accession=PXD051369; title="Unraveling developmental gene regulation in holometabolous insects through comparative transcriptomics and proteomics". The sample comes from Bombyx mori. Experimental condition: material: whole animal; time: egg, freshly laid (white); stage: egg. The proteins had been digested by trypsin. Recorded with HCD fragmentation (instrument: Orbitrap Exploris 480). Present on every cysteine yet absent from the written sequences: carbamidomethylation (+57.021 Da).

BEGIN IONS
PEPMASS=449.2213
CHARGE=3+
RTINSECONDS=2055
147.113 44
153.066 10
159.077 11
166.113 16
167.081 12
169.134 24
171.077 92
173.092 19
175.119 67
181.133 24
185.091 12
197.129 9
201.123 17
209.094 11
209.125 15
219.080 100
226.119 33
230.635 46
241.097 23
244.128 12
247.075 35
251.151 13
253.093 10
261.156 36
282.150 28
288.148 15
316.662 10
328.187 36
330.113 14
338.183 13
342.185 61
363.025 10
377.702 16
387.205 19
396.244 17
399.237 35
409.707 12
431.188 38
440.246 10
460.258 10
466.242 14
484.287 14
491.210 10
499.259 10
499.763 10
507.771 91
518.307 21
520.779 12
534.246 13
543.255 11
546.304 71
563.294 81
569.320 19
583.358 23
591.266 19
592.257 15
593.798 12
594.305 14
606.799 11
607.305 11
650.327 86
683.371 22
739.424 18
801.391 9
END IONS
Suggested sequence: RLEFHATN(+0.98)DNK - 95%
Modified residues: deamidation on N8; Molecular formula: C57H88N18O20; Backbone bonds with an ion: 7 of 10; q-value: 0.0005; Neutral mass: 1344.642 Da; Stretches of unproven order: R1-E3, N8-D9
Peak labels:
147.113 → y1
261.156 → y2
491.210 → y4
592.257 → y5
399.237 → b3
546.304 → b4
342.185 → b5++
377.702 → b6++
543.255 → b9++
244.128 → y2-NH3
534.246 → b9-H2O++
591.266 → b10-H2O++
518.307 → a4